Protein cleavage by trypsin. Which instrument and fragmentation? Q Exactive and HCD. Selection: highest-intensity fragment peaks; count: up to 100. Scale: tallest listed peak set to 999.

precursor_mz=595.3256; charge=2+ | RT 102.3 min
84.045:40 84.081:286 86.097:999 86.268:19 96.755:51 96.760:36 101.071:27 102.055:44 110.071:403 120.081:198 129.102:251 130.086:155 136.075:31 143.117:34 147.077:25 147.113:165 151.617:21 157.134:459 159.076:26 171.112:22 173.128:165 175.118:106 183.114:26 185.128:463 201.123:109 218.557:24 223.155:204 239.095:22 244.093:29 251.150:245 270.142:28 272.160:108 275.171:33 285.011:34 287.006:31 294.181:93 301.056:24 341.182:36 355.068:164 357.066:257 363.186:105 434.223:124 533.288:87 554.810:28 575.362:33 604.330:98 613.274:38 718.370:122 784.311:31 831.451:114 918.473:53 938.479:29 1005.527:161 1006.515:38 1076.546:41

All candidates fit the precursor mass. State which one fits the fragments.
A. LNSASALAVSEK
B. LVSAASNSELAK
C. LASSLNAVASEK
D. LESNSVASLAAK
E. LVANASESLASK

Option C. Count of matched b and y ions: 4 for A, 2 for B, 12 for C, 2 for D and 2 for E.

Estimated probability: 99%
Matched peaks: {"147.113": "y1", "363.186": "y3", "434.223": "y4", "533.288": "y5", "604.330": "y6", "718.370": "y7", "831.451": "y8", "918.473": "y9", "1005.527": "y10", "1076.546": "y11", "185.128": "b2", "272.160": "b3", "129.102": "y1-18", "130.086": "y1-17", "341.182": "b4-18", "157.134": "a2", "143.117": "internal AV-28", "159.076": "internal AS", "171.112": "internal AV", "173.128": "internal SL-28", "183.114": "internal SL-18", "201.123": "internal SL", "84.045": "immonium E-18", "84.081": "immonium K-17", "86.097": "immonium L/I", "102.055": "immonium E"}